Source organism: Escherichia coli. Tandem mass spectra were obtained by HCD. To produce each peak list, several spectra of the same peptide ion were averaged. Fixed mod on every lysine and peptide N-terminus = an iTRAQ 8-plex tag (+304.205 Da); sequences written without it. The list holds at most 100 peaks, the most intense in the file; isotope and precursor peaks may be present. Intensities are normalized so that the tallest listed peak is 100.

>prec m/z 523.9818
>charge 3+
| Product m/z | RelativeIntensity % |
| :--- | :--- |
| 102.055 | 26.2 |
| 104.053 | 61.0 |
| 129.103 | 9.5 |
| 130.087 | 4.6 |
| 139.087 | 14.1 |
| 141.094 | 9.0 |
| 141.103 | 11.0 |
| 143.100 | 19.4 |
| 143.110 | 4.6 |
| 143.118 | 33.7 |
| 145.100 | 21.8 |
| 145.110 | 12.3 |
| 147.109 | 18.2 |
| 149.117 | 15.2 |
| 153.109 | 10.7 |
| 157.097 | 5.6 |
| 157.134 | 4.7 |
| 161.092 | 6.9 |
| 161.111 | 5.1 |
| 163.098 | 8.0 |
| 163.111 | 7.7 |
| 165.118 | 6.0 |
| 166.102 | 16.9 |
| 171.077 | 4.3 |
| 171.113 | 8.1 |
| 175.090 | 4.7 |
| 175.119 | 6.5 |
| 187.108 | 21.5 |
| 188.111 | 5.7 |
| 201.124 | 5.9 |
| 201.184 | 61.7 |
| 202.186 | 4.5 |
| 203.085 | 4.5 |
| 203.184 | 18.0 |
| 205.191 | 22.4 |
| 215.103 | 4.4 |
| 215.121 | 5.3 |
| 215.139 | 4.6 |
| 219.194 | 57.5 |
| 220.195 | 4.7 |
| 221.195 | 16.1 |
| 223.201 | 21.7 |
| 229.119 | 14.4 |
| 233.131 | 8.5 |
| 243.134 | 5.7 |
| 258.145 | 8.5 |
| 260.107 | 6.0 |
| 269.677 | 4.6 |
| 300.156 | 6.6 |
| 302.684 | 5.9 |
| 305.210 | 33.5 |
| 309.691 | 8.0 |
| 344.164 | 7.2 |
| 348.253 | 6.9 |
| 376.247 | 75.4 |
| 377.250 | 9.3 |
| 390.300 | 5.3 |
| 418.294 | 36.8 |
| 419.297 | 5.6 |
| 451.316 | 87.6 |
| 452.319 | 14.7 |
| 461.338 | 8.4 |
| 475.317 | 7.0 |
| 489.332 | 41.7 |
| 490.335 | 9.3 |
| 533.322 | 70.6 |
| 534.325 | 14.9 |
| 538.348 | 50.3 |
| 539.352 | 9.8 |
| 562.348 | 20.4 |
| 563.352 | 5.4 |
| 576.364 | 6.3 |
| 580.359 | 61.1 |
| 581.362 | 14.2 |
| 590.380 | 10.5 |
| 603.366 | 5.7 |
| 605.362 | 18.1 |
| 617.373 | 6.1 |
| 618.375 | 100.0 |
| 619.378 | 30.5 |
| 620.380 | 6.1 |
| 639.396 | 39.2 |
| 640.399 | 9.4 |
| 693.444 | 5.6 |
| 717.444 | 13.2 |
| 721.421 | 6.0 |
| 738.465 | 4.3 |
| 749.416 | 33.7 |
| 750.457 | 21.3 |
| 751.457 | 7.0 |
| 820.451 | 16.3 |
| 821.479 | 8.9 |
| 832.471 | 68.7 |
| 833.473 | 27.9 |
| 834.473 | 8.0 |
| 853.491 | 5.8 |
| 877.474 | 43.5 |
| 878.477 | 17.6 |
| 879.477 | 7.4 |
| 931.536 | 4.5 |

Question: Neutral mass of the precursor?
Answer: Taking the proton mass 1.00728 off the m/z and then multiplying by 3 gives 1568.924 Da.

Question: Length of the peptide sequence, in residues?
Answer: Its length is 9 residues.

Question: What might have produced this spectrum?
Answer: IDAIDVTSK (prob. 99%)

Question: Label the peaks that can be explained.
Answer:
* 269.677 = y(2)²⁺
* 300.156 = int(DAI)
* 305.210 = tag ion
* 390.300 = a(1)
* 418.294 = b(1)
* 419.297 = b(1) M+1
* 451.316 = y(1)
* 452.319 = y(1) M+1
* 533.322 = b(2)
* 534.325 = b(2) M+1
* 538.348 = y(2)
* 539.352 = y(2) M+1
* 576.364 = a(3)
* 639.396 = y(3)
* 640.399 = y(3) M+1
* 717.444 = b(4)
* 738.465 = y(4)
* 832.471 = b(5)
* 833.473 = b(5) M+1
* 834.473 = b(5) M+2
* 853.491 = y(5)
* 931.536 = b(6)